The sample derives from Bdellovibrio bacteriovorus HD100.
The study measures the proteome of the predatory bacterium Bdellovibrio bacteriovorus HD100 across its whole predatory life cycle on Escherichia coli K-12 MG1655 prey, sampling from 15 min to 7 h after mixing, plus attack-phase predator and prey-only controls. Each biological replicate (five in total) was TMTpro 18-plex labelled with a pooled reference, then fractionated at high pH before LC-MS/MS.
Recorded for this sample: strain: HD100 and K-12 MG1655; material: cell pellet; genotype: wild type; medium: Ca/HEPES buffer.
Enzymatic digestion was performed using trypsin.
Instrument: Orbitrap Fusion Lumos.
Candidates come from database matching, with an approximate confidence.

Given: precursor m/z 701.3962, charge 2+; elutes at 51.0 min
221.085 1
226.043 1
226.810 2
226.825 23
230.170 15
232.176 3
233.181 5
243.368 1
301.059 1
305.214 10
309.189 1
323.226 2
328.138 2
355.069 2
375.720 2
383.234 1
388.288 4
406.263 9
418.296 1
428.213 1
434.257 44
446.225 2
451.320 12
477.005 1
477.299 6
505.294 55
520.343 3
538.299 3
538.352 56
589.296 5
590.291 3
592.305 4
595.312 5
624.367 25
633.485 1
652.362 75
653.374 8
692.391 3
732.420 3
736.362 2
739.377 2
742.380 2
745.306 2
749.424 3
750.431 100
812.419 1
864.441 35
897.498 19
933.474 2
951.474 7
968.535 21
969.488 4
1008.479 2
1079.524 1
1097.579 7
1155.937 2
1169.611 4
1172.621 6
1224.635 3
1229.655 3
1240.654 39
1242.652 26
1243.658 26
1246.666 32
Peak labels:
451.32: y1 +K[TMTpro]
538.35: y2 +S
653.37: y3 +D
750.43: y4 +P
375.72: y4^2
897.50: y5 +F
968.54: y6 +A
434.26: b1 +[TMTpro]-E
505.29: b2 +A
652.36: b3 +F
864.44: b5 +PD
951.47: b6 +S
520.34: y2-H2O
732.42: y4-H2O
406.26: a1
477.30: a2
624.37: a3
692.39: p-H2O^2
305.21: cleaved tag
Assignment: [TMTpro]-EAFPDSK[TMTpro]
Match confidence: 0.99
Alternative assignments: none found
Molecular formula: C51[13C]14H102N10[15N]4O19; Calculated monoisotopic mass: 1400.7797 Da; Precursor mass error: -1.3 ppm; Intensity explained: 65%; Organism: Bdellovibrio bacteriovorus; Neutral mass: 1400.778 Da; Order taken from the database: none